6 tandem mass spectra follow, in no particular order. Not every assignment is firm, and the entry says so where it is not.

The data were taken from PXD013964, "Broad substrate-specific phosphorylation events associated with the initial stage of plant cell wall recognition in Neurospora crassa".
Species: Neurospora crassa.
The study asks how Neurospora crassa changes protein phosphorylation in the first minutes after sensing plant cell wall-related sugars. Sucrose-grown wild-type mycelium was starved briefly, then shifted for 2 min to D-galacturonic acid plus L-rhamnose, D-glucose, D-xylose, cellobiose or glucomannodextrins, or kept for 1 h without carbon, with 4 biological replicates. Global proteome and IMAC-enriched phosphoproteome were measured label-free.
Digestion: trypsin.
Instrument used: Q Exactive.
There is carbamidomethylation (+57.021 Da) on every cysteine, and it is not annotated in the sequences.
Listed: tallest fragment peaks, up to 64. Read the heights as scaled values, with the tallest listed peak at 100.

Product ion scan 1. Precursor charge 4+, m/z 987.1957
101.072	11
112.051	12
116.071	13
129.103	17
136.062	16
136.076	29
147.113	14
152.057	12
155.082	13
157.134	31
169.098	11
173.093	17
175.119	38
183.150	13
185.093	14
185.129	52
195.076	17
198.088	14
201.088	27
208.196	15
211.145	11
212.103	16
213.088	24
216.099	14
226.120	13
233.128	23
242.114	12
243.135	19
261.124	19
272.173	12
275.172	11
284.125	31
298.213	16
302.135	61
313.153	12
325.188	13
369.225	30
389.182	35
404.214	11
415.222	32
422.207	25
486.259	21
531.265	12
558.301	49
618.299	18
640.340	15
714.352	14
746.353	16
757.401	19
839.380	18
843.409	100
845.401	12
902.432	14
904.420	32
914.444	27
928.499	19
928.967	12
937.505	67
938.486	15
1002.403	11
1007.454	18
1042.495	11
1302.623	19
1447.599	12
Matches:
1. NPSGPSPMAPAPLNTTSS[Phospho]PPPGN[Deamidated]QYTPYQAPGASGANNR picked at isotope +1 [25%]
2. NPSGPSPMAPAPLNTTSS[Phospho]PPPGNQYTPYQAPGASGANNR picked at isotope +2 [20%]
3. NPSGPSPMAPAPLNTTSSPPPGNQY[Phospho]TPYQAPGASGANNR picked at isotope +2 [10%]
4. NPSGPSPMAPAPLNTTSS[Phospho]PPPGNQ[Deamidated]YTPYQAPGASGANNR picked at isotope +1 [5%]
Assignments (top candidate):
101.072	11	Q immonium
112.051	12	unknown
116.071	13	unknown
129.103	17	unknown
136.062	16	unknown
136.076	29	Y immonium
147.113	14	unknown
152.057	12	unknown
155.082	13	unknown
157.134	31	unknown
169.098	11	unknown
173.093	17	unknown
175.119	38	y1
183.150	13	unknown
185.093	14	unknown
185.129	52	unknown
195.076	17	b2-NH3
198.088	14	int GAS-H2O
201.088	27	unknown
208.196	15	unknown
211.145	11	unknown
212.103	16	b2
213.088	24	unknown
216.099	14	int GAS
226.120	13	int APG
233.128	23	unknown
242.114	12	int PSG
243.135	19	unknown
261.124	19	unknown
272.173	12	unknown
275.172	11	unknown
284.125	31	unknown
298.213	16	unknown
302.135	61	unknown
313.153	12	int PGAS
325.188	13	int PLN
369.225	30	unknown
389.182	35	int PYQ
404.214	11	unknown
415.222	32	unknown
422.207	25	y9(2+)
486.259	21	unknown
531.265	12	y5
558.301	49	unknown
618.299	18	y6
640.340	15	unknown
714.352	14	unknown
746.353	16	y8
757.401	19	unknown
839.380	18	b9
843.409	100	y9
845.401	12	unknown
902.432	14	unknown
904.420	32	unknown
914.444	27	y10
928.499	19	unknown
928.967	12	unknown
937.505	67	unknown
938.486	15	unknown
1002.403	11	unknown
1007.454	18	b11
1042.495	11	y11
1302.623	19	y13
1447.599	12	unknown

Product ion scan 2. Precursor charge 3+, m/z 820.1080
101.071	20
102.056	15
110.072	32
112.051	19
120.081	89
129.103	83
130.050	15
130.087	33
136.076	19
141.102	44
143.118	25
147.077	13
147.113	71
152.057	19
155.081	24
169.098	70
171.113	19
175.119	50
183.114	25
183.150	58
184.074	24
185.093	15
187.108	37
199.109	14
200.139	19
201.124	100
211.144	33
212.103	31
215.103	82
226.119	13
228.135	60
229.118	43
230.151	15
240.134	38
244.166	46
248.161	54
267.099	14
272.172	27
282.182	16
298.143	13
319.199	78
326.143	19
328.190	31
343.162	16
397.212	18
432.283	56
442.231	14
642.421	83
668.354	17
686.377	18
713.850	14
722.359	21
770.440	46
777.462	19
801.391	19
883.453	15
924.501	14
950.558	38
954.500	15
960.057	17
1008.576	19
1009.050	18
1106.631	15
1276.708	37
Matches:
1. VDINPAALSRPSVNIST[Phospho]PILATK picked at isotope +1 [45%]
2. VDINPAALSRPSVNIS[Phospho]TPILATK picked at isotope +1 [30%]
3. VDINPAALSRPS[Phospho]VNISTPILATK picked at isotope +1 [10%]
The peaks do not settle the modification site.
Source protein: Transcriptional co-activator (NCU04320, Q7S7L0)
Taxon: Neurospora crassa
Assignments (top candidate):
101.071	20	unknown
102.056	15	unknown
110.072	32	unknown
112.051	19	unknown
120.081	89	unknown
129.103	83	y1-H2O
130.050	15	unknown
130.087	33	y1-NH3
136.076	19	unknown
141.102	44	unknown
143.118	25	unknown
147.077	13	unknown
147.113	71	y1
152.057	19	unknown
155.081	24	unknown
169.098	70	unknown
171.113	19	unknown
175.119	50	unknown
183.114	25	unknown
183.150	58	unknown
184.074	24	unknown
185.093	15	unknown
187.108	37	a2
199.109	14	unknown
200.139	19	unknown
201.124	100	unknown
211.144	33	unknown
212.103	31	unknown
215.103	82	b2
226.119	13	unknown
228.135	60	unknown
229.118	43	unknown
230.151	15	y2-H2O
240.134	38	int PAA
244.166	46	unknown
248.161	54	y2
267.099	14	unknown
272.172	27	unknown
282.182	16	unknown
298.143	13	unknown
319.199	78	y3
326.143	19	unknown
328.190	31	b3
343.162	16	int DIN
397.212	18	unknown
432.283	56	y4
442.231	14	b4
642.421	83	y6
668.354	17	unknown
686.377	18	unknown
713.850	14	unknown
722.359	21	unknown
770.440	46	unknown
777.462	19	unknown
801.391	19	unknown
883.453	15	unknown
924.501	14	y17(2+)
950.558	38	unknown
954.500	15	unknown
960.057	17	unknown
1008.576	19	unknown
1009.050	18	unknown
1106.631	15	unknown
1276.708	37	unknown

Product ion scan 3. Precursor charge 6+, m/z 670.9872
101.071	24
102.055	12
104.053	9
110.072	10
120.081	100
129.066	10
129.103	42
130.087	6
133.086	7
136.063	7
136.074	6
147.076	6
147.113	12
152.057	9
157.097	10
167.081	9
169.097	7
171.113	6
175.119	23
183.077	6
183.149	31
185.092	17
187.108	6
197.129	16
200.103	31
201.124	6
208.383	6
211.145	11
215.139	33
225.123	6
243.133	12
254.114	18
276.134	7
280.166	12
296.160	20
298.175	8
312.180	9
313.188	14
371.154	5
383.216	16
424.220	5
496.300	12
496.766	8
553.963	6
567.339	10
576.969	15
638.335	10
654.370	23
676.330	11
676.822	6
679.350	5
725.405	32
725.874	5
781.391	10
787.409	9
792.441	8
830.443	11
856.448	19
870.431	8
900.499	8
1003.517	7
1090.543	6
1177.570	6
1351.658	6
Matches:
1. EIAQPTGDKTAAQFSVS[Phospho]PSTFQSPISSSSFMASALAHR picked at isotope +1 [35%]
2. EIAQPTGDKTAAQFSVSPSTFQS[Phospho]PISSSSFMASALAHR picked at isotope +1 [25%]
3. EIAQPTGDKTAAQFS[Phospho]VSPSTFQSPISSSSFMASALAHR picked at isotope +1 [10%]
4. EIAQPTGDKTAAQFSVSPS[Phospho]TFQSPISSSSFMASALAHR picked at isotope +1 [5%]
The peaks do not settle the modification site.
Assignments (top candidate):
101.071	24	Q immonium
102.055	12	a1
104.053	9	M immonium
110.072	10	H immonium
120.081	100	F immonium
129.066	10	unknown
129.103	42	unknown
130.087	6	unknown
133.086	7	unknown
136.063	7	unknown
136.074	6	unknown
147.076	6	unknown
147.113	12	unknown
152.057	9	unknown
157.097	10	int PS-CO
167.081	9	int PS-H2O
169.097	7	int SV-H2O
171.113	6	unknown
175.119	23	y1
183.077	6	unknown
183.149	31	int PI-CO
185.092	17	int PS
187.108	6	int SV
197.129	16	unknown
200.103	31	int AQ
201.124	6	int IS
208.383	6	unknown
211.145	11	int PI
215.139	33	a2
225.123	6	b2-H2O
243.133	12	b2
254.114	18	unknown
276.134	7	int QF
280.166	12	int SPI-H2O
296.160	20	b3-H2O
298.175	8	int SPI
312.180	9	y2
313.188	14	int IAQ
371.154	5	int PTGD
383.216	16	y3
424.220	5	b4-H2O
496.300	12	y4
496.766	8	unknown
553.963	6	unknown
567.339	10	y5
576.969	15	unknown
638.335	10	unknown
654.370	23	y6
676.330	11	y13(2+)
676.822	6	unknown
679.350	5	b7-H2O
725.405	32	y7
725.874	5	unknown
781.391	10	y15(2+)
787.409	9	unknown
792.441	8	unknown
830.443	11	unknown
856.448	19	y8
870.431	8	unknown
900.499	8	unknown
1003.517	7	y9
1090.543	6	y10
1177.570	6	y11
1351.658	6	y13

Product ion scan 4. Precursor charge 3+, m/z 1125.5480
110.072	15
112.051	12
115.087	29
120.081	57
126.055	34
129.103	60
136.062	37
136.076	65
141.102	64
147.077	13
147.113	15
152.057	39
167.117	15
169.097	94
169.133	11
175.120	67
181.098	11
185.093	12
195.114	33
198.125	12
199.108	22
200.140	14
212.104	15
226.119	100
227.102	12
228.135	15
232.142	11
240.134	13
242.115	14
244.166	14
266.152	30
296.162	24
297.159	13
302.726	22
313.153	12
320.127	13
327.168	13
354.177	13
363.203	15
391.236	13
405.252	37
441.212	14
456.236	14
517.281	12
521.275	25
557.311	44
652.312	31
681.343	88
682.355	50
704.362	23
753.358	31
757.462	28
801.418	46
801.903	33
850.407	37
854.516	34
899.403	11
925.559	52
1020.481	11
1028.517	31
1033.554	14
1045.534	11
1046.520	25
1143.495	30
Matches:
1. APPPPLPALAPPTPQMPPPPVS[Phospho]PPTS[Phospho]PGASHGR picked at isotope +1 [80%]
2. APPPPLPALAPPTPQMPPPPVS[Phospho]PPT[Phospho]SPGASHGR picked at isotope +1 [10%]
The peaks do not settle the modification site.
Source protein: SH3 domain-containing protein (NCU07012, Q7S8D4)
Taxon: Neurospora crassa
Assignments (top candidate):
110.072	15	H immonium
112.051	12	unknown
115.087	29	unknown
120.081	57	unknown
126.055	34	unknown
129.103	60	unknown
136.062	37	unknown
136.076	65	unknown
141.102	64	a2
147.077	13	unknown
147.113	15	unknown
152.057	39	unknown
167.117	15	unknown
169.097	94	b2
169.133	11	unknown
175.120	67	y1
181.098	11	unknown
185.093	12	unknown
195.114	33	unknown
198.125	12	unknown
199.108	22	unknown
200.140	14	unknown
212.104	15	unknown
226.119	100	int PGA
227.102	12	unknown
228.135	15	unknown
232.142	11	y2
240.134	13	unknown
242.115	14	unknown
244.166	14	unknown
266.152	30	b3
296.162	24	int PPT
297.159	13	unknown
302.726	22	unknown
313.153	12	int PGAS
320.127	13	unknown
327.168	13	int TPQ
354.177	13	unknown
363.203	15	b4
391.236	13	int PPPV
405.252	37	int PPPL
441.212	14	unknown
456.236	14	y4
517.281	12	unknown
521.275	25	int PPTPQ
557.311	44	unknown
652.312	31	int PPTPQM
681.343	88	y7
682.355	50	unknown
704.362	23	unknown
753.358	31	y15-H3PO4(2+)
757.462	28	unknown
801.418	46	unknown
801.903	33	unknown
850.407	37	y17-H3PO4(2+)
854.516	34	b9
899.403	11	y17(2+)
925.559	52	b10
1020.481	11	unknown
1028.517	31	unknown
1033.554	14	unknown
1045.534	11	y11-H3PO4
1046.520	25	unknown
1143.495	30	y11

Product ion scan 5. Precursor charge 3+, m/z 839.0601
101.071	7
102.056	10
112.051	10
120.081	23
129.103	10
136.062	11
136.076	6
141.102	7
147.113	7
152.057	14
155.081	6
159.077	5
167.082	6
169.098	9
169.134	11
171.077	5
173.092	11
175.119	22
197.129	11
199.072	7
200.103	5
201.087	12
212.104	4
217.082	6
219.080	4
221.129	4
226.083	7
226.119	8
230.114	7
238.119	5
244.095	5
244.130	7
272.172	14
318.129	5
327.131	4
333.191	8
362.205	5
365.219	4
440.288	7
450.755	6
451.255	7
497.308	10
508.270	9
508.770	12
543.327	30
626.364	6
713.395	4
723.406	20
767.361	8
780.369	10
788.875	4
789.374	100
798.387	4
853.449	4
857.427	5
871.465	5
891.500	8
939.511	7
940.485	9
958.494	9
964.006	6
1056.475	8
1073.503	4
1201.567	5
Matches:
1. ENTSGPRPYAQTGVSGTST[Phospho]PIGTR picked at isotope +1 [80%]
2. ENTSGPRPYAQTGVSGTS[Phospho]TPIGTR picked at isotope +1 [5%]
The peaks do not settle the modification site.
Source protein: Ribonucleoside-diphosphate reductase large chain (rnr-1, Q9UW15)
Taxon: Neurospora crassa
Assignments (top candidate):
101.071	7	Q immonium
102.056	10	a1
112.051	10	unknown
120.081	23	unknown
129.103	10	unknown
136.062	11	unknown
136.076	6	Y immonium
141.102	7	unknown
147.113	7	unknown
152.057	14	unknown
155.081	6	unknown
159.077	5	unknown
167.082	6	unknown
169.098	9	unknown
169.134	11	unknown
171.077	5	unknown
173.092	11	unknown
175.119	22	y1
197.129	11	unknown
199.072	7	unknown
200.103	5	unknown
201.087	12	unknown
212.104	4	unknown
217.082	6	unknown
219.080	4	unknown
221.129	4	unknown
226.083	7	b2-H2O
226.119	8	int GVS-H2O
230.114	7	unknown
238.119	5	unknown
244.095	5	b2
244.130	7	int GVS
272.172	14	unknown
318.129	5	unknown
327.131	4	b3-H2O
333.191	8	y3
362.205	5	unknown
365.219	4	unknown
440.288	7	unknown
450.755	6	unknown
451.255	7	unknown
497.308	10	unknown
508.270	9	unknown
508.770	12	unknown
543.327	30	y5
626.364	6	y6-H3PO4
713.395	4	y7-H3PO4
723.406	20	unknown
767.361	8	unknown
780.369	10	unknown
788.875	4	unknown
789.374	100	unknown
798.387	4	unknown
853.449	4	unknown
857.427	5	unknown
871.465	5	y9-H3PO4
891.500	8	unknown
939.511	7	unknown
940.485	9	unknown
958.494	9	y10-H3PO4
964.006	6	unknown
1056.475	8	y10
1073.503	4	b10
1201.567	5	b11

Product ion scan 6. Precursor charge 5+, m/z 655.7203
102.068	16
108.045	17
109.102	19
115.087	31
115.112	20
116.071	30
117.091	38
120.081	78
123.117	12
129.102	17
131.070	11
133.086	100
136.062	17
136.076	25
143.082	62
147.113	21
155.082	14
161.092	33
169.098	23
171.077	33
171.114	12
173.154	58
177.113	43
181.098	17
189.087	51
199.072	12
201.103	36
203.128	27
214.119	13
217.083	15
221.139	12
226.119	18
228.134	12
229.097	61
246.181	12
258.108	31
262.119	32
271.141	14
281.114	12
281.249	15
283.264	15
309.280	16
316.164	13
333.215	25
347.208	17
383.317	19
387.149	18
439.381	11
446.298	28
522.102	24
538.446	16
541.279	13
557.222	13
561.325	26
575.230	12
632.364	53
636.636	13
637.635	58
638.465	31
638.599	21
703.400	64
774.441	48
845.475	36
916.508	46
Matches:
1. STSEST[Phospho]PTPTTPAFAATATSAAGAVAAAAADLSVK picked at isotope +2 [25%]
2. STSESTPT[Phospho]PTTPAFAATATSAAGAVAAAAADLSVK picked at isotope +2 [25%]
3. STSESTPTPTT[Phospho]PAFAATATSAAGAVAAAAADLSVK picked at isotope +2 [15%]
4. STS[Phospho]ESTPTPTTPAFAATATSAAGAVAAAAADLSVK picked at isotope +2 [5%]
The peaks do not settle the modification site.
Assignments (top candidate):
102.068	16	unknown
108.045	17	unknown
109.102	19	unknown
115.087	31	unknown
115.112	20	unknown
116.071	30	unknown
117.091	38	unknown
120.081	78	F immonium
123.117	12	unknown
129.102	17	y1-H2O
131.070	11	unknown
133.086	100	unknown
136.062	17	unknown
136.076	25	unknown
143.082	62	unknown
147.113	21	y1
155.082	14	unknown
161.092	33	a2
169.098	23	unknown
171.077	33	b2-H2O
171.114	12	unknown
173.154	58	unknown
177.113	43	unknown
181.098	17	unknown
189.087	51	b2
199.072	12	unknown
201.103	36	unknown
203.128	27	unknown
214.119	13	int AAA
217.083	15	unknown
221.139	12	unknown
226.119	18	unknown
228.134	12	int GAV
229.097	61	unknown
246.181	12	y2
258.108	31	b3-H2O
262.119	32	unknown
271.141	14	int AAGA
281.114	12	unknown
281.249	15	unknown
283.264	15	unknown
309.280	16	unknown
316.164	13	int PAF
333.215	25	y3
347.208	17	unknown
383.317	19	unknown
387.149	18	b4-H2O
439.381	11	unknown
446.298	28	y4
522.102	24	unknown
538.446	16	unknown
541.279	13	unknown
557.222	13	unknown
561.325	26	y5
575.230	12	b6-H3PO4
632.364	53	y6
636.636	13	unknown
637.635	58	unknown
638.465	31	unknown
638.599	21	unknown
703.400	64	y7
774.441	48	y8
845.475	36	y9
916.508	46	y10